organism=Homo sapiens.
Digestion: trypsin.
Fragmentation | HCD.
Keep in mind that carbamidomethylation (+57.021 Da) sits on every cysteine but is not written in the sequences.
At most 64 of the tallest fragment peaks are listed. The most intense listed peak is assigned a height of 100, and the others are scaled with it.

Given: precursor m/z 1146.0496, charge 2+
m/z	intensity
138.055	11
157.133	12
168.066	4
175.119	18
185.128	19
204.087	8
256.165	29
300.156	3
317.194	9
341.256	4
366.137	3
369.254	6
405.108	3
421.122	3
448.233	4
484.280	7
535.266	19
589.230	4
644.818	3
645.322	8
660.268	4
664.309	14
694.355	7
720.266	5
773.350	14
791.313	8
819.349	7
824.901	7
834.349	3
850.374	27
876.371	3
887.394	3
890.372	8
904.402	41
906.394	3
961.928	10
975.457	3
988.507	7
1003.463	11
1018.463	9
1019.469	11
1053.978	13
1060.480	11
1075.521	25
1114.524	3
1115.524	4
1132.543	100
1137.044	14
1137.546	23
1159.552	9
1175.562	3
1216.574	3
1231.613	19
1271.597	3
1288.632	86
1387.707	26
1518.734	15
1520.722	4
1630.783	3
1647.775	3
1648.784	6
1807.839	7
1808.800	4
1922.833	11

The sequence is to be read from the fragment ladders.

The neutral mass calculated from the precursor m/z 1146.0496 and charge 2+ is 2290.085 Da.

Reading the y ions from the C-terminus, with water plus a proton (19.018) as the start:
y1 175.119: +156.101 = R
y3 317.194: +142.075 = a mass that would fit A + A
y4 448.233: +131.039 = M
y5 535.266: +87.033 = S
y6 664.309: +129.043 = E
y? 850.374: +186.065 = a gap (could be W, or A + D, or E + G, in either order)
y? 1075.521: +225.147 = a gap (could be K + P, in either order)
y? 1132.543: +57.022 = G
y? 1231.613: +99.070 = V
y? 1288.632: +57.019 = G
y? 1387.707: +99.075 = V
y? 1518.734: +131.027 = M
y? 1647.775: +129.041 = E
y? 1922.833: +275.058 = a gap (could be C(+57.02) + D, in either order)
From the last y ion to the intact peptide (MH+): 368.26 = a gap of unknown composition

b series | from N-terminus | start H+ (1.007):
b2 185.128: +184.121 = a gap (could be A + L/I, in either order)
b3 256.165: +71.037 = A
b4 369.254: +113.089 = L/I
b5 484.280: +115.026 = D
b7 773.350: +289.070 = a gap (could be C(+57.02) + E, in either order)
b8 904.402: +131.052 = M
b9 1003.463: +99.061 = V
b10 1060.480: +57.017 = G
b11 1159.552: +99.072 = V
b12 1216.574: +57.022 = G

b 484.280 plus y 1647.775 differs from the neutral mass plus two protons by 160.04 = C(+57.02)

What the steps support is <gap 184.121>ALDCEMVGVG<gap 225.147><gap 186.065>ESM<gap 142.075>R; they leave the rest open. L stands for leucine or isoleucine, which have the same mass.

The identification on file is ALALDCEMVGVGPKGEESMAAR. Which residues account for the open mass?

184.121 Da is AL, whose residues add up to 184.121.
225.147 Da is PK, whose residues add up to 225.148.
186.065 Da is GE, whose residues add up to 186.064.
142.075 Da is AA, whose residues add up to 142.074.
The whole peptide comes to 2290.076 Da, against 2290.085 measured.

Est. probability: 99%
What each peak is: 157.133 (a2), 175.119 (y1), 185.128 (b2), 256.165 (b3), 300.156 (internal ALD), 317.194 (y3), 341.256 (a4), 369.254 (b4), 405.108 (internal DCE), 421.122 (internal CEM), 448.233 (y4), 484.280 (b5), 535.266 (y5), 644.818 (y13 2+), 664.309 (y6), 694.355 (y14 2+), 773.350 (b7), 850.374 (y8), 904.402 (b8), 961.928 (y18 2+), 1003.463 (b9), 1018.463 (y19 2+), 1053.978 (y20 2+), 1060.480 (b10), 1075.521 (y10), 1114.524 (y11-H2O), 1115.524 (y11-NH3), 1132.543 (y11), 1137.044 (parent-H2O 2+), 1137.546 (parent-NH3 2+), 1159.552 (b11), 1216.574 (b12), 1231.613 (y12), 1271.597 (y13-NH3), 1288.632 (y13), 1387.707 (y14), 1518.734 (y15), 1630.783 (y16-NH3), 1647.775 (y16), 1648.784 (y16 isotope), 1807.839 (y17), 1922.833 (y18)